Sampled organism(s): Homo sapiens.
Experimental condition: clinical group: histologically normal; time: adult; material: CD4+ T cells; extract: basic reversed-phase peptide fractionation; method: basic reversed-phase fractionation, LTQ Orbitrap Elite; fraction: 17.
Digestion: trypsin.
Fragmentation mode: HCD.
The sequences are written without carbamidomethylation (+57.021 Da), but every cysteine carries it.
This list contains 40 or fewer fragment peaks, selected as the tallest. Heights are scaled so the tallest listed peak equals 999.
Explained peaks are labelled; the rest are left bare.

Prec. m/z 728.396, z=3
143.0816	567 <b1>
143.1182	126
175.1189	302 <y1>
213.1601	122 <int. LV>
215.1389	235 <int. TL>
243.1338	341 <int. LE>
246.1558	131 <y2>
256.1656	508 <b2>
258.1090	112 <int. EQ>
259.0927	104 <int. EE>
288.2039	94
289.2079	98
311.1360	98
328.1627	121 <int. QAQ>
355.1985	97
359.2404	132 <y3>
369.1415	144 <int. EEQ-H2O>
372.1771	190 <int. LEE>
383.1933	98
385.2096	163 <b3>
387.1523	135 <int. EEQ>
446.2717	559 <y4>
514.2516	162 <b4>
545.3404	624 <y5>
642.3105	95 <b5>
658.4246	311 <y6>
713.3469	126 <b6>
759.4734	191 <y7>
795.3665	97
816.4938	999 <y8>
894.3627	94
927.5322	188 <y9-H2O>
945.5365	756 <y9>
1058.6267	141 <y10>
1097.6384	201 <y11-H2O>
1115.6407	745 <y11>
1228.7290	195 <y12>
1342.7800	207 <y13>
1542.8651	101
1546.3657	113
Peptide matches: {"(+43.01)-VLEEQAQNLGLEGTLVSLAR": "99%"}
Modified residues: carbamylation on the N-terminus
Formula: C93H159N27O33
Bond coverage: 19 of 19
Taxon: Homo sapiens
Order not shown by the fragments: none